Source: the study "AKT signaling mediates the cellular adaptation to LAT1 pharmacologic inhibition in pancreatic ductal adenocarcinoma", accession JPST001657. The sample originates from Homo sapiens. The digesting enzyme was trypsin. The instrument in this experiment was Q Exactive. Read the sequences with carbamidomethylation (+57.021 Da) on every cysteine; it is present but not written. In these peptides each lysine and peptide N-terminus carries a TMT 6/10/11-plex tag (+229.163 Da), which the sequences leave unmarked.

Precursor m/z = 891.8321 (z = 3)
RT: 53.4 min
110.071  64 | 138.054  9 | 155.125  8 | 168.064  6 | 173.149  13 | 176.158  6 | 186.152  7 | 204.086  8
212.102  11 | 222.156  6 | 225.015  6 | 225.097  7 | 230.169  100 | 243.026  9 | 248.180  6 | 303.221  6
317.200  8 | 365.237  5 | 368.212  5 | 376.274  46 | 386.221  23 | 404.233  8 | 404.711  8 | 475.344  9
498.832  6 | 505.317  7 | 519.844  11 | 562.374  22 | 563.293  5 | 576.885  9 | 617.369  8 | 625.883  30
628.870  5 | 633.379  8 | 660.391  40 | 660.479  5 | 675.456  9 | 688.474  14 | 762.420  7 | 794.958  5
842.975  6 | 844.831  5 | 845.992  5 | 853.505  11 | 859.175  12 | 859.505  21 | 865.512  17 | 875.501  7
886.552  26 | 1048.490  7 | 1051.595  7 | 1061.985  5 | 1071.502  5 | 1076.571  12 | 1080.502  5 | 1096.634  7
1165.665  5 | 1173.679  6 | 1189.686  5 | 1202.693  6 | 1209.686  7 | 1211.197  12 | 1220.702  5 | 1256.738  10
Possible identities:
1. TKPPRPDS(+79.97)PATTPNISVK (confidence 99%)
Mods: phosphorylation on S8
Formula: C107[13C]12H201N27[15N]3O36P
Precursor error: -4.7 ppm
Matched intensity: 49%
Bond coverage: 9 of 17
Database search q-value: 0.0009
Taxon: Homo sapiens
Neutral mass: 2672.474 Da
Marked peaks: intact tag at 230.169; y1 at 376.274; b8-H3PO4++ at 660.391; b7++ at 625.883; y6 at 886.552; y3 at 562.374; precursor-H3PO4+++ isotope at 859.505; b2 at 688.474; precursor-H3PO4+++ at 859.175; b5++ at 519.844; y10 at 1256.738; y2 at 475.344; y4 at 675.456; b7-NH3++ at 617.369; a1 at 303.221; a2 at 660.479; internal-PPRPD at 563.293; y10++ at 628.870; b11-H3PO4++ at 794.958